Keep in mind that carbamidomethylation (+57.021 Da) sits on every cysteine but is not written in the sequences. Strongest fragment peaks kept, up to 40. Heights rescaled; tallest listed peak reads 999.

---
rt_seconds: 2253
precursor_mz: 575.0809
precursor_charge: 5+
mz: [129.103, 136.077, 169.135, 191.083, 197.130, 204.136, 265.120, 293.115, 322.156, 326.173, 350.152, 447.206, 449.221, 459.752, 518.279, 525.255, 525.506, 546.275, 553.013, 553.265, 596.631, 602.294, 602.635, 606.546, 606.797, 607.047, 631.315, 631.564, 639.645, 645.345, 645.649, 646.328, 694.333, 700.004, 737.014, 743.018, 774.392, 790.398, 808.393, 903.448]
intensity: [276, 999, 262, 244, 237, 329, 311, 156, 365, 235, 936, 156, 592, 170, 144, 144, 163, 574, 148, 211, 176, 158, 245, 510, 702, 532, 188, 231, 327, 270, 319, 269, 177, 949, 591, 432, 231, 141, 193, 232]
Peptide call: YWVPVEYEEEEKKEDKEEKAEGK
Posterior probability: 90%
PTMs: none; Chemical formula: C128H191N29O46; Share of listed intensity explained: 64%; Taxon: Homo sapiens; Neutral mass: 2870.368 Da
Ion assignments: 204.14 = y2+; 790.40 = y7+; 459.75 = y8++; 903.45 = y15++; 602.64 = y15+++; 645.65 = y16+++; 700.00 = y17+++; 743.02 = y18+++; 808.39 = y20+++; 350.15 = b2+; 449.22 = b3+; 546.28 = b4+; 645.35 = b5+; 774.39 = b6+; 129.10 = y1-H2O+; 322.16 = a2+; 518.28 = a4+; 169.14 = int(VP-CO); 197.13 = int(VP); 265.12 = int(EY-CO); 293.12 = int(EY); 326.17 = int(PVE); 136.08 = Imm-Y

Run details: The biological material was derived from Homo sapiens. The protease here was trypsin. The data were collected using HCD fragmentation.